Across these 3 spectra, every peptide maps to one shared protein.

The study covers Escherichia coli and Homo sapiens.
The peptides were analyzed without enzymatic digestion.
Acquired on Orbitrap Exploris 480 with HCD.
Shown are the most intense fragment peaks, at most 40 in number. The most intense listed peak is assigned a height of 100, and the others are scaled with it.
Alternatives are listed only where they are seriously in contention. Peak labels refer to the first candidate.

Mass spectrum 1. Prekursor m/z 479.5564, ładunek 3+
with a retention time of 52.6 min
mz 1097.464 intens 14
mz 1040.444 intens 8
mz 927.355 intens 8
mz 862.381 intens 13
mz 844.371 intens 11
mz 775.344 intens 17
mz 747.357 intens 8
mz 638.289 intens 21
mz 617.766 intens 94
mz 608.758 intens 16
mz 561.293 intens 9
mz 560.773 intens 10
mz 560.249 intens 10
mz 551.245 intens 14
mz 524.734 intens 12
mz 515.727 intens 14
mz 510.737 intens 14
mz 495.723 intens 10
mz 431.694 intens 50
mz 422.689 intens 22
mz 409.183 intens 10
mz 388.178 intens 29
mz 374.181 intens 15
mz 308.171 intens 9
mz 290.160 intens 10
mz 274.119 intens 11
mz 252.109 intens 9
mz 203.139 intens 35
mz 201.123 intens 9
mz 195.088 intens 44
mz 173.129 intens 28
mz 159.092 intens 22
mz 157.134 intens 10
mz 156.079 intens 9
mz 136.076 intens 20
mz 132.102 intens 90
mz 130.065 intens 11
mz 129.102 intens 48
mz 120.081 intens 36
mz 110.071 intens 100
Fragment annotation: 110.07 is immonium H; 617.77 is b(12)(2+); 132.10 is y(1); 431.69 is b(9)(2+); 195.09 is b(2); 203.14 is y(2); 388.18 is b(8)(2+); 159.09 is immonium W; 422.69 is b(9)-H2O(2+); 638.29 is b(7); 775.34 is b(8); 608.76 is b(12)-H2O(2+); 551.25 is b(11)-H2O(2+); 515.73 is b(10)-H2O(2+); 862.38 is b(9); 524.73 is b(10)(2+); 274.12 is internal-SW; 844.37 is b(9)-H2O; 560.25 is b(11)(2+); 290.16 is b(3)-H2O; 308.17 is b(3); 747.36 is a(8)
Peptide: HGLGDTGHSWADAL (prob. 0.99)

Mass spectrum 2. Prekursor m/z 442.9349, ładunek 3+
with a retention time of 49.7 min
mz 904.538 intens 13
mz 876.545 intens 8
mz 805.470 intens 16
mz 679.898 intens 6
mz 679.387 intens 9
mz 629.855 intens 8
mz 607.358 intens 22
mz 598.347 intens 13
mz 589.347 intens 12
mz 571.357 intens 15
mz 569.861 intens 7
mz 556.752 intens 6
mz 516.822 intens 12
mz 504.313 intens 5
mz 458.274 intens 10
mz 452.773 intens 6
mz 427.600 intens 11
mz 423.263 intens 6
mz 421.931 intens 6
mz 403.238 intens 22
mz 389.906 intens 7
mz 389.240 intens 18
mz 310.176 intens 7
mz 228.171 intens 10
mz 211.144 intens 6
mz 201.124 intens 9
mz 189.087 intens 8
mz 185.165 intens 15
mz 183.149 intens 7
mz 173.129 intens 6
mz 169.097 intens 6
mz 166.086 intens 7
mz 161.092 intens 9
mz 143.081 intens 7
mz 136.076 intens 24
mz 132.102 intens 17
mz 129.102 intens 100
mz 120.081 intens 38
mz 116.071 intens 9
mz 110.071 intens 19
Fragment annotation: 136.08 is immonium Y; 403.24 is b(7)(2+); 110.07 is immonium H; 132.10 is y(1); 805.47 is b(7); 571.36 is b(5); 904.54 is b(8); 598.35 is b(10)(2+); 516.82 is b(9)(2+); 589.35 is b(10)-H2O(2+); 458.27 is b(4); 161.09 is a(2); 189.09 is b(2); 876.55 is a(8); 569.86 is y(9)(2+); 423.26 is y(3); 452.77 is b(8)(2+)
Peptide: STIRLPHVKYI (prob. 0.99)

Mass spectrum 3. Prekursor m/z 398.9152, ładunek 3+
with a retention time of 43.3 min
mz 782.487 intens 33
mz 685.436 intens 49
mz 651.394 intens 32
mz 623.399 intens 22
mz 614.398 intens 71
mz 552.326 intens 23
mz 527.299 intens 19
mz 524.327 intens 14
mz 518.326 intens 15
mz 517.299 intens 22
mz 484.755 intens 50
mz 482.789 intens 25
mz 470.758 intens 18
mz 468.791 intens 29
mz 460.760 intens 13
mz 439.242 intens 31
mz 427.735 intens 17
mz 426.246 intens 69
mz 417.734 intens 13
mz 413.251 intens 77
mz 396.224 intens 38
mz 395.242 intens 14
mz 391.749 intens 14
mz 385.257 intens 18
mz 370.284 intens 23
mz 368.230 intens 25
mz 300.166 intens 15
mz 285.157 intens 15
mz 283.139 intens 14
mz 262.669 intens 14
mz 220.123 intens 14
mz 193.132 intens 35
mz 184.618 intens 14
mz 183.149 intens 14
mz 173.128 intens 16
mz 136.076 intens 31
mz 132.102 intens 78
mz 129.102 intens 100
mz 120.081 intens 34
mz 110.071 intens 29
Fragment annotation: 132.10 is y(1); 413.25 is b(4); 614.40 is y(5); 426.25 is b(8)(2+); 685.44 is y(6); 396.22 is b(4)-NH3; 782.49 is y(7); 651.39 is internal-PANRIV; 439.24 is internal-PANR; 482.79 is b(9)(2+); 552.33 is internal-PANRI; 385.26 is a(4); 285.16 is internal-NGI; 300.17 is b(3); 283.14 is b(3)-NH3; 395.24 is b(4)-H2O; 391.75 is y(7)(2+); 417.73 is b(8)-NH3(2+)
Peptide: KNGIPANRIVL (prob. 0.99)

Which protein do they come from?
Acyl-protein thioesterase 2 (LYPLA2, O95372, Homo sapiens).

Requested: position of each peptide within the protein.
HGLGDTGHSWADAL (31-44), STIRLPHVKYI (45-55), KNGIPANRIVL (108-118).

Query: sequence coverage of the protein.
36 of the 231 residues, or 16%.